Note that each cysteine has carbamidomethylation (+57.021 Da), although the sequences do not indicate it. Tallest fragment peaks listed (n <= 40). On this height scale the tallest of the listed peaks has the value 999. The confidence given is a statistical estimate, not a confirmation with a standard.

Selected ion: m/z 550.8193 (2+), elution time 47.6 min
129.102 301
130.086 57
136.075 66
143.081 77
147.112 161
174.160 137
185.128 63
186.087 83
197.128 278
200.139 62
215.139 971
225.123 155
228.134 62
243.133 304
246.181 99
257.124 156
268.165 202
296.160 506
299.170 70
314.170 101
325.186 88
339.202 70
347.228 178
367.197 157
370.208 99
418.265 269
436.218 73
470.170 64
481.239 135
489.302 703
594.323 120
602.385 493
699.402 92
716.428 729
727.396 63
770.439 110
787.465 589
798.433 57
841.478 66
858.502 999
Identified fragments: y1-H2O = 129.102 | y1-NH3 = 130.086 | internal AA = 143.081 | y1 = 147.112 | internal LA = 185.128 | internal AN = 186.087 | internal NI-CO = 200.139 | a2 = 215.139 | b2-H2O = 225.123 | internal NI = 228.134 | b2 = 243.133 | y2 = 246.181 | internal AAN = 257.124 | b3-H2O = 296.160 | internal ANI = 299.170 | b3 = 314.170 | y3 = 347.228 | b4-H2O = 367.197 | internal LAAN = 370.208 | y4 = 418.265 | b5-H2O = 481.239 | y5 = 489.302 | b6-H2O = 594.323 | y6 = 602.385 | y7-NH3 = 699.402 | y7 = 716.428 | y8-NH3 = 770.439 | y8 = 787.465 | y9-NH3 = 841.478 | y9 = 858.502
Possible identities:
- ELAANIAATVK, confident
Mods: none
Formula: C48H85N13O16
Precursor mass error: +0.3 ppm
Share of listed intensity explained: 88%
Bond coverage: 9 of 10
Taxon: Candida albicans
Neutral mass: 1099.624 Da

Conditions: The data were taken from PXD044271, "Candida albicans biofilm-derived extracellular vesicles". Species of origin: Candida albicans. Experimental condition: strain: SC5314; material: biofilm-derived extracellular vesicles; medium: RPMI 1640 with HEPES; time: 48 h biofilm growth. Proteins were subjected to digestion with trypsin. MS/MS acquired on Q Exactive HF.